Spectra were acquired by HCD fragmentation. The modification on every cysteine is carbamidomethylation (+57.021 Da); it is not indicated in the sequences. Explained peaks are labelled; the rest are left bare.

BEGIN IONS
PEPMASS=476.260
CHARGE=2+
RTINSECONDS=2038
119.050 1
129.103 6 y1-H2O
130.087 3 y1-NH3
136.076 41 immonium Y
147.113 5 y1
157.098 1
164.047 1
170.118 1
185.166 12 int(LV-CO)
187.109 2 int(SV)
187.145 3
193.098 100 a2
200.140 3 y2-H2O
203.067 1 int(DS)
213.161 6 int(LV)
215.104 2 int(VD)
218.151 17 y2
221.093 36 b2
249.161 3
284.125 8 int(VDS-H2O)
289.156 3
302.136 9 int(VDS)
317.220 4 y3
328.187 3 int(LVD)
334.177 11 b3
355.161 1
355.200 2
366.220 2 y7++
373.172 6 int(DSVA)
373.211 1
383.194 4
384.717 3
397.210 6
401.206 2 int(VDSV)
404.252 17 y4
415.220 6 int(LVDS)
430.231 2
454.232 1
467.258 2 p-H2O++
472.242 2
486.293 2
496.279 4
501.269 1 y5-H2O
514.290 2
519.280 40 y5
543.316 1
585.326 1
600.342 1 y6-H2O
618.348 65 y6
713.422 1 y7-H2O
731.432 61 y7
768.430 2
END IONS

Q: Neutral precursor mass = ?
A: Evaluating 2 × (m/z − 1.00728) gives 950.505 Da.

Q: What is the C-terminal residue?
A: Lysine, written K.

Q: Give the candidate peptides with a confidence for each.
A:
* GYLVDSVAK (99%)

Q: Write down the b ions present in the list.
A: b2 and b3.

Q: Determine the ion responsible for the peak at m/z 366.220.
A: The identity of the m/z 366.220 peak is y7++: the last 7 residues (LVDSVAK), charge 2+.